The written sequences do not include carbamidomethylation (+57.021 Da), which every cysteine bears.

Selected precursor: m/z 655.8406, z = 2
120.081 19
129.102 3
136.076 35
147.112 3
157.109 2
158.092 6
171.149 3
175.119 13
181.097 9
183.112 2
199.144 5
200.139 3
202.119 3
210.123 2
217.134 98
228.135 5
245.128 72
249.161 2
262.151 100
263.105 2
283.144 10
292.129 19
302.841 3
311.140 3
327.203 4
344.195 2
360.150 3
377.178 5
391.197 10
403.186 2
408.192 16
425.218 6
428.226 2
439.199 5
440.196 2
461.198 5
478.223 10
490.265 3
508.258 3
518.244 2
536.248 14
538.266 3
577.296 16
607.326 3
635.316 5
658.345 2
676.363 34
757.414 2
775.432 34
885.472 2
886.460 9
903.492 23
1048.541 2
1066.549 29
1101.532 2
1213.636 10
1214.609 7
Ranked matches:
#1 PFYQVVVTDSR (confidence 99%)
PTMs: none | Chemical formula: C60H91N15O18 | Calculated mass: 1309.6667 Da | Mass error: -0.0 ppm | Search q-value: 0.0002 | Protein match: Small ribosomal subunit protein bS16 (rpsP, B4EUW4) | Residues: 15-25 | Species: Proteus mirabilis | Residues whose order the peaks leave open: none
Assignments: y2 = 262.151; a2 = 217.134; b2 = 245.128; imm(Y) = 136.076; y6 = 676.363; y7 = 775.432; y9 = 1066.549; y8 = 903.492; internal YQ = 292.129; imm(F) = 120.081; b3 = 408.192; y5 = 577.296; b4 = 536.248; y1 = 175.119; y4 = 478.223; internal YQV = 391.197; y10 = 1213.636; internal FY-28 = 283.144; y8-17 = 886.460; y1-17 = 158.092; b5 = 635.316; y3 = 377.178; internal VV = 199.144; internal QV = 228.135; internal FYQ = 439.199; y4-17 = 461.198; internal QVV = 327.203; internal FY = 311.140; internal YQVV = 490.265; internal VV-28 = 171.149; y3-17 = 360.150; a4 = 508.258; a5 = 607.326; internal QV-28 = 200.139; internal FYQV = 538.266; b4-18 = 518.244; y8-18 = 885.472; y1-18 = 157.109; y9-18 = 1048.541; y6-18 = 658.345; y7-18 = 757.414

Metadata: Organisms in this study: Candida albicans and Proteus mirabilis HI4320. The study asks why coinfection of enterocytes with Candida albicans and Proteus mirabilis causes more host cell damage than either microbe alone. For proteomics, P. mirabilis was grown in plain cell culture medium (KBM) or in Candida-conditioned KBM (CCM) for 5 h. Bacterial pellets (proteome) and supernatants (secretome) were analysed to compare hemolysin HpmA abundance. Experimental condition: strain: HI4320; medium: KBM cell culture medium; treatment: none (unconditioned medium); time: 5 h. The digesting enzyme was trypsin. The measurements were made on Q Exactive HF.